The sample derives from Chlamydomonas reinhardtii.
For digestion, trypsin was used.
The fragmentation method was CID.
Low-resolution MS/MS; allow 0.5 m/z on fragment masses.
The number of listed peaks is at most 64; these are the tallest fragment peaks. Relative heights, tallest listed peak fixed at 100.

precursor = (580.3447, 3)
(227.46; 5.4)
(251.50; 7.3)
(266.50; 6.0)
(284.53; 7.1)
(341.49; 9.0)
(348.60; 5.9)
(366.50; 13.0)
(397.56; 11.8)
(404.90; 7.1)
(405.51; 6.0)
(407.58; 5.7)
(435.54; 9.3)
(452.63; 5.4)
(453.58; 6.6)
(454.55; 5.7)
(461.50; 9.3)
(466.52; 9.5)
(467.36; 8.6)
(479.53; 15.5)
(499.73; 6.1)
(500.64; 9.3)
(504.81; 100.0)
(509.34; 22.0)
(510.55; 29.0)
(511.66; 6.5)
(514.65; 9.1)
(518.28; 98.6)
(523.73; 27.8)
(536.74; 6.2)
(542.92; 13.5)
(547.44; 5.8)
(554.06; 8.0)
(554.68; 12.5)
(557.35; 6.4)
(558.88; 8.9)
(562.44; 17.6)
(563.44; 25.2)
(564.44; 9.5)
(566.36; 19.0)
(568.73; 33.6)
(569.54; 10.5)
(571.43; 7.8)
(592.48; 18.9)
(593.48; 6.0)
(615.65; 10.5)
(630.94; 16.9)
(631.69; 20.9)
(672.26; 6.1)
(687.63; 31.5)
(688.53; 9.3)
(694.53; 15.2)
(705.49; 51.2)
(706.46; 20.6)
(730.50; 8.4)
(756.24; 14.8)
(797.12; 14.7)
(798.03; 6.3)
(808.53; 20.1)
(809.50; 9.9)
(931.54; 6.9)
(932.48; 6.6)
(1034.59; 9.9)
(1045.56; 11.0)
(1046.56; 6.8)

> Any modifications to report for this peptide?
Negative.

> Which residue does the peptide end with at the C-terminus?
Lysine, written K.

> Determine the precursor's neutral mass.
1738.012 Da, calculated as (m/z − 1.00728) × 3.

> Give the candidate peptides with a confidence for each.
LDHLLLPENLALLHK (confidence 99%)

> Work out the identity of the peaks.
b3: 366.50
y3: 397.56
y7++: 404.90
b8++: 466.52
b4: 479.53
y4: 510.55
y4 13C: 511.66
b9-H2O++: 514.65
y9++: 518.28
b9++: 523.73
y14+++: 542.92
y5-H2O: 563.44
y5-H2O 13C: 564.44
b5: 592.48
b5 13C: 593.48
b11++: 615.65
y11++: 630.94
b12++: 672.26
y12++: 687.63
y6: 694.53
b6: 705.49
b6 13C: 706.46
y13++: 756.24
b14++: 797.12
y7: 808.53
y7 13C: 809.50
b8: 931.54
y9: 1034.59
b9: 1045.56
b9 13C: 1046.56